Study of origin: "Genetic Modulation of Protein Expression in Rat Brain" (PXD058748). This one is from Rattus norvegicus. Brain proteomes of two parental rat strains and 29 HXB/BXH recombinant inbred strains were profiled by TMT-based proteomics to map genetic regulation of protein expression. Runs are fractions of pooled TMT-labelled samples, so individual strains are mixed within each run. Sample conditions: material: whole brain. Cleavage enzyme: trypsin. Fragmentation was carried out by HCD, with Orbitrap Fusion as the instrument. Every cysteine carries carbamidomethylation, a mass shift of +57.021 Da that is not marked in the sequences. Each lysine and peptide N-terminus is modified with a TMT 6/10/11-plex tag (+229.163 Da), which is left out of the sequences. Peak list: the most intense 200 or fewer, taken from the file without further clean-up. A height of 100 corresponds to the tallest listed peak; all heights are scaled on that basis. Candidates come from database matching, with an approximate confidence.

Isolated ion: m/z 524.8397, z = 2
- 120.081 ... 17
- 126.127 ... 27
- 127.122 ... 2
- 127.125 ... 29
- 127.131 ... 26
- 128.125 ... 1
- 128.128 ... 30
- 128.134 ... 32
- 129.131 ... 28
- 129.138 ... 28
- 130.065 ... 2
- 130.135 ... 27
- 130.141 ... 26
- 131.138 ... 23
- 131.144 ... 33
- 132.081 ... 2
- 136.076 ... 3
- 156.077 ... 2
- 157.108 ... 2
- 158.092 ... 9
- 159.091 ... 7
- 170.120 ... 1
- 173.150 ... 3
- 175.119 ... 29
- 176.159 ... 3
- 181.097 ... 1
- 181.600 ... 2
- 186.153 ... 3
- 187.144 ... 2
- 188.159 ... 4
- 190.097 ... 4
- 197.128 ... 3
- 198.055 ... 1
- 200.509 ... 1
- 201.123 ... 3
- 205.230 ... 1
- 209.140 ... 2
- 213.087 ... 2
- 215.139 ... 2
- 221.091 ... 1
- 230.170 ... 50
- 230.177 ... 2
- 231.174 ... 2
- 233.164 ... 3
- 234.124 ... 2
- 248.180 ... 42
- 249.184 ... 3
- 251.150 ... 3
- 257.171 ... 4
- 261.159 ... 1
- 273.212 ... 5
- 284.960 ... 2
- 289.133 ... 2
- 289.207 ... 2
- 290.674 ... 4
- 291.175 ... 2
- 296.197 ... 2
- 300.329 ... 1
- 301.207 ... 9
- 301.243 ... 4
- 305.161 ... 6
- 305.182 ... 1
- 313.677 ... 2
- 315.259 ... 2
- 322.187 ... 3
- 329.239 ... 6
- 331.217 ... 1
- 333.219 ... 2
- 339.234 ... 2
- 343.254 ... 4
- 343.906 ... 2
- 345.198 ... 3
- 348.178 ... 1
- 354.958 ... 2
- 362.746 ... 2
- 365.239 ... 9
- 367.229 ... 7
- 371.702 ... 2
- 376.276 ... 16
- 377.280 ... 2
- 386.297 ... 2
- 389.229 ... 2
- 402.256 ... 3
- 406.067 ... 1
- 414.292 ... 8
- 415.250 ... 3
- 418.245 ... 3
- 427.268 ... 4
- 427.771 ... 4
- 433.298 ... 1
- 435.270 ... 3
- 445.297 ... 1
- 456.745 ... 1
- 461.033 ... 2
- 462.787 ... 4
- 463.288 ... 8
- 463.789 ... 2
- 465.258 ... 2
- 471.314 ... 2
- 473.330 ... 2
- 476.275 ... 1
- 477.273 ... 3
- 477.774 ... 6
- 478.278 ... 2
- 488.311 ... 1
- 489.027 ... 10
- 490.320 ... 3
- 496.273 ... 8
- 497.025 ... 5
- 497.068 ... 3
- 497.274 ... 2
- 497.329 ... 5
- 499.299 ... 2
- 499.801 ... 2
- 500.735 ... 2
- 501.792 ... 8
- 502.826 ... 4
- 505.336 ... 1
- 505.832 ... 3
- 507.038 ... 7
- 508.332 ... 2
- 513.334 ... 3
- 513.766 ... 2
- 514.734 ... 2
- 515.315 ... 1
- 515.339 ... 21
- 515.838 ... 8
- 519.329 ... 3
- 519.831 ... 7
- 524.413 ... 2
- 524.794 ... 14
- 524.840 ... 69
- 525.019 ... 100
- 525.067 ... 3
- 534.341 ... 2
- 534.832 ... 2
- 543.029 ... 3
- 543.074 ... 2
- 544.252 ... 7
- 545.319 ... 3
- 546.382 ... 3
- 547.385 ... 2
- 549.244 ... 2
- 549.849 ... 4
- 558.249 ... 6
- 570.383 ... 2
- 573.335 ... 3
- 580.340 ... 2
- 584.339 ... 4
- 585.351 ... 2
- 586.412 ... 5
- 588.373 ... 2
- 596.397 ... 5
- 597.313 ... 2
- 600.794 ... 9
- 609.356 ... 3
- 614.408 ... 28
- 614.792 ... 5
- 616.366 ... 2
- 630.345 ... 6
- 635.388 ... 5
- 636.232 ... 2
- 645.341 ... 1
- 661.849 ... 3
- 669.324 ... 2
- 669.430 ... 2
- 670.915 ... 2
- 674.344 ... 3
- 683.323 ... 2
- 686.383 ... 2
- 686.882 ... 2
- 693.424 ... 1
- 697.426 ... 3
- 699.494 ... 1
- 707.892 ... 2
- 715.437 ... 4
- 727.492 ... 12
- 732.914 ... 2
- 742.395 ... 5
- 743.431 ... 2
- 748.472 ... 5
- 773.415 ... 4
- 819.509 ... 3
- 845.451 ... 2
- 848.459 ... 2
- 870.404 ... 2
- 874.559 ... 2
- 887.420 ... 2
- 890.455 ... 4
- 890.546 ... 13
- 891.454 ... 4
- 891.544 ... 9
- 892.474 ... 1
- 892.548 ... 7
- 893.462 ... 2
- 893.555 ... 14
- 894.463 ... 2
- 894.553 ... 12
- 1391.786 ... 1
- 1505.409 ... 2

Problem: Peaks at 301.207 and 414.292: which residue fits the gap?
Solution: The distance between the peaks is 113.085, which fits the residue mass of leucine or isoleucine (L/I), 113.084.

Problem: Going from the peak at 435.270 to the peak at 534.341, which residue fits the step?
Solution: Gap: 99.071 | Match: valine (V) | Residue mass: 99.068

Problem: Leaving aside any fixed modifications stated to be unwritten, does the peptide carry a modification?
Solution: No, there is none to report.

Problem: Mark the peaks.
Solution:
mz,ion
175.119,y1
322.187,y2
435.270,y3
534.341,y4
635.388,y5
748.472,y6
301.207,b1
414.292,b2
515.339,b3
614.408,b4
727.492,b5
874.559,b6
157.108,y1-18
158.092,y1-17
305.161,y2-17
418.245,y3-17
497.329,b3-18
596.397,b4-18
273.212,a1
386.297,a2
586.412,a4
699.494,a5
524.840,p(2+)
120.081,imm F
230.170,tag ion
126.127,tag reporter
127.122,tag reporter
127.125,tag reporter
127.131,tag reporter
128.125,tag reporter
128.128,tag reporter
128.134,tag reporter
129.131,tag reporter
129.138,tag reporter
130.135,tag reporter
130.141,tag reporter
131.138,tag reporter
131.144,tag reporter
231.174,tag ion 13C

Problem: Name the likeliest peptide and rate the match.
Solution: AITVLFR
How sure: 99%

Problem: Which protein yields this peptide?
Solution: Sodium leak channel NALCN (Nalcn, Q6Q760), residues 1378 to 1384.

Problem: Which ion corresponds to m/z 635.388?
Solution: The peak at m/z 635.388 is the ion y5, which here means the last 5 residues (TVLFR), charge 1+.

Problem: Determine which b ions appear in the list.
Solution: b1, b2, b3, b4, b5 and b6.

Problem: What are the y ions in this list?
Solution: y1, y2, y3, y4, y5 and y6.